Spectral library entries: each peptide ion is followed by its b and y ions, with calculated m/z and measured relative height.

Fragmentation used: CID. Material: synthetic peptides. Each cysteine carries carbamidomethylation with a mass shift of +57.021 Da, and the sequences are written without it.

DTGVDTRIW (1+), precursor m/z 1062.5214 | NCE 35
• x=474.282 y=2 y(3)
• x=575.330 y=94 y(4)
• x=690.357 y=2 y(5)
• x=745.348 y=13 b(7)
• x=789.425 y=1 y(6)
• x=846.447 y=3 y(7)
• x=858.432 y=13 b(8)
• x=947.495 y=100 y(8)

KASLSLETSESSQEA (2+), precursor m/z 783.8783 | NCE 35
• x=287.171 y=2 b(3)
• x=347.156 y=8 y(3)
• x=365.211 y=2 b(7)²⁺
• x=400.255 y=13 b(4)
• x=415.735 y=1 b(8)²⁺
• x=434.188 y=8 y(4)
• x=487.287 y=9 b(5)
• x=521.220 y=17 y(5)
• x=523.772 y=2 b(10)²⁺
• x=567.288 y=3 b(11)²⁺
• x=600.372 y=42 b(6)
• x=610.804 y=3 b(12)²⁺
• x=650.263 y=14 y(6)
• x=674.833 y=23 b(13)²⁺
• x=729.414 y=73 b(7)
• x=737.295 y=26 y(7)
• x=739.354 y=100 b(14)²⁺
• x=830.462 y=43 b(8)
• x=838.342 y=41 y(8)
• x=917.494 y=22 b(9)
• x=967.385 y=31 y(9)
• x=1046.536 y=64 b(10)
• x=1080.469 y=10 y(10)
• x=1133.568 y=31 b(11)
• x=1167.501 y=13 y(11)
• x=1220.600 y=26 b(12)
• x=1280.585 y=3 y(12)
• x=1348.659 y=38 b(13)
• x=1367.617 y=4 y(13)

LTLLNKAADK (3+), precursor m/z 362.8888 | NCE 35
• x=147.113 y=1 y(1)
• x=215.139 y=13 b(2)
• x=323.680 y=2 y(6)²⁺
• x=328.223 y=1 b(3)
• x=333.177 y=3 y(3)
• x=342.226 y=1 b(6)²⁺
• x=380.222 y=9 y(7)²⁺
• x=404.214 y=3 y(4)
• x=436.764 y=100 y(8)²⁺
• x=470.777 y=2 b(9)²⁺
• x=487.287 y=51 y(9)²⁺

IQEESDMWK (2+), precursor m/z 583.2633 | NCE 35
• x=242.150 y=22 b(2)
• x=333.192 y=4 y(2)
• x=371.193 y=5 b(3)
• x=464.233 y=5 y(3)
• x=500.235 y=3 b(4)
• x=526.721 y=14 y(8)²⁺
• x=666.292 y=8 y(5)
• x=702.294 y=2 b(6)
• x=795.334 y=15 y(6)
• x=833.335 y=2 b(7)
• x=924.377 y=100 y(7)
• x=1019.414 y=3 b(8)
• x=1052.435 y=3 y(8)